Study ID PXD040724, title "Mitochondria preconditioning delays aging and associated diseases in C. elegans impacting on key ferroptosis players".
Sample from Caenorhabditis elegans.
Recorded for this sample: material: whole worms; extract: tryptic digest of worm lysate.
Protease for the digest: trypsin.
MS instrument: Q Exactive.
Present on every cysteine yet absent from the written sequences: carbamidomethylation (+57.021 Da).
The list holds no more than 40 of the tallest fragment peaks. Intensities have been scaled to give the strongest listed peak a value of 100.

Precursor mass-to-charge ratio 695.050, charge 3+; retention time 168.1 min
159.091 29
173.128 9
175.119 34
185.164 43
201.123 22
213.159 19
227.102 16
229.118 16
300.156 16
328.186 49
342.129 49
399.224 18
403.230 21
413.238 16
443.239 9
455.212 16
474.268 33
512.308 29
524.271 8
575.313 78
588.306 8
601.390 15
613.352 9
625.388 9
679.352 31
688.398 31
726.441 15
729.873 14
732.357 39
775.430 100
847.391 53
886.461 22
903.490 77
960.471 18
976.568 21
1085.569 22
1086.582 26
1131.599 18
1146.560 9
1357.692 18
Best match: VIDIALTPEDIQSLTALDR
Confidence: confident, 99%
Mods: none
Theoretical neutral mass: 2082.1208 Da
Matched intensity: 75%
Cleavages seen: 13 of 18
Source protein: NADP-dependent oxidoreductase domain-containing protein (CELE_F53F1.2, P91997)
Species: Caenorhabditis elegans
Residues the ladder does not order: V1-I2, I4-A5, P8-E9, D10-I11, L17-D18
Peak labels:
y1 175.119
y3 403.230
y4 474.268
y5 575.313
y6 688.398
y7 775.430
y8 903.490
y10 1131.599
y12 1357.692
y12^2 679.352
y13^2 729.873
b2 213.159
b3 328.186
b5 512.308
b6 625.388
b7 726.441
y8-NH3 886.461
y8-H2O^2 443.239
a2 185.164
int(SL-CO) 173.128
int(SL) 201.123
int(PE) 227.102
int(ID) 229.118
int(DIA) 300.156
int(PED) 342.129
int(IDIA) 413.238
int(PEDI) 455.212